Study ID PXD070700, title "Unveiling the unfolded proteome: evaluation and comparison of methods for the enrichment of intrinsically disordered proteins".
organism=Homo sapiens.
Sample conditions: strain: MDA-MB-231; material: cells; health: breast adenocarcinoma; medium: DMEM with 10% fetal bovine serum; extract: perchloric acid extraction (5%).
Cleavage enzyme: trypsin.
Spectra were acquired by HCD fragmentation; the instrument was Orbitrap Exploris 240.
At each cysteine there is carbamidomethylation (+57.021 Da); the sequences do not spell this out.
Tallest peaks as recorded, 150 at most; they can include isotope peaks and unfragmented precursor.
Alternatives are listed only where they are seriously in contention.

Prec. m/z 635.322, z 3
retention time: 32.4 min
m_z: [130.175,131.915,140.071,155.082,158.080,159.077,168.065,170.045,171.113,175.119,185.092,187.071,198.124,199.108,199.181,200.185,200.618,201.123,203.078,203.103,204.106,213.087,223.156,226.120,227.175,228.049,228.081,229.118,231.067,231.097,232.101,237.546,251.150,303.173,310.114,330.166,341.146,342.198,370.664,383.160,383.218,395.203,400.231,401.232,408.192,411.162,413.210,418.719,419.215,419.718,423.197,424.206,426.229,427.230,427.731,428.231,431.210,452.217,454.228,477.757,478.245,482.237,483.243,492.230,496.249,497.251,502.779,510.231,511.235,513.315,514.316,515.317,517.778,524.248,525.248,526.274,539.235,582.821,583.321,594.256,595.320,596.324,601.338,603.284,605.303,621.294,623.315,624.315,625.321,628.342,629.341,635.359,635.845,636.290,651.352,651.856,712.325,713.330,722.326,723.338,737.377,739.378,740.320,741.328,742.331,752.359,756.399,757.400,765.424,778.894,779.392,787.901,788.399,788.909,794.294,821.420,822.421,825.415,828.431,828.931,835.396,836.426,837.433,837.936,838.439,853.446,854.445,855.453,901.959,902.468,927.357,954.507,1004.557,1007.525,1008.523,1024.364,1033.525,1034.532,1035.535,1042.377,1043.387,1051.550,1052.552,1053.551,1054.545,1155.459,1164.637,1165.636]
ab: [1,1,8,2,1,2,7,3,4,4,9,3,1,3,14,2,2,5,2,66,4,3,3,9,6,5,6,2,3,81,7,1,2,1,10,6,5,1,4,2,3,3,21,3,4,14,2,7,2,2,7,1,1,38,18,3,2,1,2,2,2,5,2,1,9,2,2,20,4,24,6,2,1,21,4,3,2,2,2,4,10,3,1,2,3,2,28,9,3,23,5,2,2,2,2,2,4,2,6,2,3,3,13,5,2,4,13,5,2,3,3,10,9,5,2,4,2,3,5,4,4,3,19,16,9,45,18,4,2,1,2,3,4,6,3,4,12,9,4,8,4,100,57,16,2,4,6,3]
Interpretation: TEVTGDHIPTPQDLPQR
Probability: 99%
Monoisotopic mass: 1902.9436 Da
Matched intensity: 70%
Bonds covered: 14 of 16
Source protein: cAMP-regulated phosphoprotein 19 (ARPP19, P56211)
Protein's organism: Homo sapiens
Observed mass: 1902.944 Da
Residues the ladder does not order: G5-D6, P15-Q16
Fragment matches: 1051.550 y9 | 231.097 b2 | 203.103 a2 | 1052.552 y9 isotope | 853.446 y7 | 427.230 y7++ | 513.315 y4 | 628.342 y5 | 400.231 y3 | 837.433 y15++ | 854.445 y7 isotope | 427.731 y7++ isotope | 1053.551 y9 2nd isotope | 837.936 y15++ isotope | 411.162 internal-TGDH | 740.320 b7 | 756.399 y6 | 310.114 internal-GDH | 787.901 y14++ | 788.399 y14++ isotope | 838.439 y15++ 2nd isotope | 226.120 internal-PQ | 423.197 internal-GDHI | 232.101 b2 isotope | 418.719 y7-NH3++ | 514.316 y4 isotope | 1164.637 y10 | 330.166 b3 | 629.341 y5 isotope | 757.400 y6 isotope | 741.328 b7 isotope | 341.146 internal-PQD | 828.431 y15-H2O++ | 201.123 internal-VT | 712.325 a7 | 175.119 y1 | 204.106 a2 isotope | 828.931 y15-H2O++ isotope | 370.664 b7++ | 171.113 internal-PT-CO | 855.453 y7 2nd isotope | 835.396 b8-H2O | 428.231 y7++ 2nd isotope | 737.377 y13++ | 778.894 y14-H2O++ | 954.507 y8 | 1165.636 y10 isotope | 779.392 y14-H2O++ isotope | 199.108 internal-PT | 836.426 y7-NH3 | 401.232 y3 isotope | 739.378 y6-NH3 | 213.087 b2-H2O | 223.156 internal-HI-CO | 251.150 internal-HI | 454.228 internal-PQDL | 582.821 y10++ | 229.118 internal-EV | 901.959 y16++ | 159.077 internal-TG | 477.757 y8++ | 431.210 b4 | 742.331 b7 2nd isotope | 651.352 y11++ | 651.856 y11++ isotope | 515.317 y4 2nd isotope | 200.618 y3++ | 583.321 y10++ isotope | 713.330 a7 isotope | 902.468 y16++ isotope | 198.124 internal-PQ-CO